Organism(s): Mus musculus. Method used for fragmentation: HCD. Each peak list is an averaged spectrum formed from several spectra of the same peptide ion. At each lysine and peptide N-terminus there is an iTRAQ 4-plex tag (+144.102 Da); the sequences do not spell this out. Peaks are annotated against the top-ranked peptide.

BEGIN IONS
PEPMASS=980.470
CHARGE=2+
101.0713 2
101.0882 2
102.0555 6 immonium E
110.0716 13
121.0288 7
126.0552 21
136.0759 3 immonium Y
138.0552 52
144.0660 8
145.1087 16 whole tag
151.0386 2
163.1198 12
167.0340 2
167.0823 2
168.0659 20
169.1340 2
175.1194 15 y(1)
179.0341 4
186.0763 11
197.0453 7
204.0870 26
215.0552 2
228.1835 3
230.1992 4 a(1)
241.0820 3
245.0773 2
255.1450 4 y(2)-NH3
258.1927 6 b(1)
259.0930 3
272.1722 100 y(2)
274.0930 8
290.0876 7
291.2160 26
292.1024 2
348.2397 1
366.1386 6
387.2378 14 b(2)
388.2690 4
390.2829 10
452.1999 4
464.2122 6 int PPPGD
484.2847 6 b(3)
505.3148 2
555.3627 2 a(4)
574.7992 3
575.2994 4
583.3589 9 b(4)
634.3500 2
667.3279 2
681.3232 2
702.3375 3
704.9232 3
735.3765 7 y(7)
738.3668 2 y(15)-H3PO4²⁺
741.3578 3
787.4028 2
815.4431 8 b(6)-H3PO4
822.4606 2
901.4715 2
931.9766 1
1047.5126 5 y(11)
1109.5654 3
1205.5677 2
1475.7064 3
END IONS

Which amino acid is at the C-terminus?
R = arginine.

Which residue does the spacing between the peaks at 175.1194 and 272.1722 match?
Gap 97.0528: proline (P), residue mass 97.0528.

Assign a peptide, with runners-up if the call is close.
LEPVYS[Phospho]PAGSPPPGDPR
Certainty: 98%

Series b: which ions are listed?
b1, b2, b3 and b4.